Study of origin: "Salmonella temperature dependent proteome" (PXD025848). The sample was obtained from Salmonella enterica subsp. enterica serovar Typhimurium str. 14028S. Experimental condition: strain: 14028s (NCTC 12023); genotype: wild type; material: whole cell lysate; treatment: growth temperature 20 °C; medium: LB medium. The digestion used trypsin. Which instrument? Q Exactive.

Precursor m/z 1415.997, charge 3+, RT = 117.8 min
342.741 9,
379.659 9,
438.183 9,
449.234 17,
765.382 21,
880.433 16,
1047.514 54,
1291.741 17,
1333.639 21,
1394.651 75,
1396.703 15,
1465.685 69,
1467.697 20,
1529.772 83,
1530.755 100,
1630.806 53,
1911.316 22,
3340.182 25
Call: ARYDNFIGGDWVAPADGEYYQNLTPVTGQPLC[+57.0215]EVASSGK - low, 60%
Assignments:
- y5, 449.23
- y10, 1047.51
- y13, 1333.64
- y15, 1529.77
- y15++, 765.38
- y16, 1630.81
- b7, 880.43
- b12, 1394.65
- b13, 1465.69
- y28-NH3++, 1467.70